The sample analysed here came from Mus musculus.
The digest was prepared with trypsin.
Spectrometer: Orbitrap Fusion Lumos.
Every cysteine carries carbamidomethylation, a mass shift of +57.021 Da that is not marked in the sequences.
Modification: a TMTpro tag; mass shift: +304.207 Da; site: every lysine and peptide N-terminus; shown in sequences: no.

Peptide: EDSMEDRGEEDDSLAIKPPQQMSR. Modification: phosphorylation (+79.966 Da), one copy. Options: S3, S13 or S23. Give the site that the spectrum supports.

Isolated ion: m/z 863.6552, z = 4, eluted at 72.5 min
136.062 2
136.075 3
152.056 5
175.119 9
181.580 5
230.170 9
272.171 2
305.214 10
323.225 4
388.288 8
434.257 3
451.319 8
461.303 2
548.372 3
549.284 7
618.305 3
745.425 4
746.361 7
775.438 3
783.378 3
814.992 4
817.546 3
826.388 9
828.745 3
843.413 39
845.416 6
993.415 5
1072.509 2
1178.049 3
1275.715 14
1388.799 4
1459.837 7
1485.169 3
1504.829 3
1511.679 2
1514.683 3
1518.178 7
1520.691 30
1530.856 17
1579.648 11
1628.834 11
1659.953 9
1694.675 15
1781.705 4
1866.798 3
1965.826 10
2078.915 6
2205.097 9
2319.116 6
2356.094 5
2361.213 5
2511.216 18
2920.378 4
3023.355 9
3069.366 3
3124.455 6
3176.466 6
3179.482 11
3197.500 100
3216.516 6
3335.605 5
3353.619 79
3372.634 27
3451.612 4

S3, not S13, is consistent with y12 at 1659.953, y17 at 2205.097 and y18 at 2361.213. Ion(s) y7 at 843.413, y8 at 1275.715 and y17 at 2205.097: match for S3, no match for S23. The peptide is EDS[+79.9663]MEDRGEEDDSLAIKPPQQMSR; the site is S3.

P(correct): 0.99
Peak identities: 175.119 is y1, 305.214 is tag ion, 434.257 is b1, 549.284 is b2, 618.305 is b3-H3PO4, 746.361 is y6, 826.388 is y7-NH3, 843.413 is y7, 993.415 is b6-H3PO4, 1275.715 is y8, 1388.799 is y9, 1459.837 is y10, 1579.648 is b11-H3PO4, 1659.953 is y12, 1694.675 is b12-H3PO4, 1781.705 is b13-H3PO4, 1965.826 is b15-H3PO4, 2078.915 is b16-H3PO4, 2205.097 is y17, 2361.213 is y18, 2511.216 is b17-H3PO4, 2920.378 is y23-H3PO4, 3451.612 is prec